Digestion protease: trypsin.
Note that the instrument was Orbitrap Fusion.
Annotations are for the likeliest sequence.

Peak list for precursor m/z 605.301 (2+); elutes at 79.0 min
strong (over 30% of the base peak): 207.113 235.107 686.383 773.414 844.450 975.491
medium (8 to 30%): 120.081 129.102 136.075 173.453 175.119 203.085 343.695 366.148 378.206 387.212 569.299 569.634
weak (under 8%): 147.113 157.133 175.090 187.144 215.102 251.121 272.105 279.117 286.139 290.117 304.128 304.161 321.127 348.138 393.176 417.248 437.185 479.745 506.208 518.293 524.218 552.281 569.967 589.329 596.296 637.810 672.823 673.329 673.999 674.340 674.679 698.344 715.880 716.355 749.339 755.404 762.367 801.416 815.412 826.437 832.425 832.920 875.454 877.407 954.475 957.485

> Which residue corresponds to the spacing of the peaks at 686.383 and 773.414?
A gap of 87.031 fits serine (S), residue mass 87.032.

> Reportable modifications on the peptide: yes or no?
No modification to report.

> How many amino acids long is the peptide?
It contains 11 residues.

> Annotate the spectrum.
mz,ion
175.12,y1
304.16,y2
417.25,y3
518.29,y4
589.33,y5
686.38,y6
343.70,y6++
773.41,y7
387.21,y7++
844.45,y8
975.49,y9
235.11,b2
366.15,b3
437.19,b4
524.22,b5
755.40,y7-H2O
378.21,y7-H2O++
826.44,y8-H2O
957.49,y9-H2O
348.14,b3-H2O
506.21,b5-H2O
207.11,a2
596.30,precursor-H2O++
175.09,int. MA-CO
203.09,int. MA
251.12,int. FM-CO
272.11,int. MAS-H2O
279.12,int. FM
290.12,int. MAS
120.08,imm. F

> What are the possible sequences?
SFMASPATIER, 99%

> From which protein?
Large ribosomal subunit protein uL13 (rplM, A0A3E2V8N2, Enterocloster citroniae), residues 3 to 13; number of other genes with the same peptide: 1.

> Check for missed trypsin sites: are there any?
None present.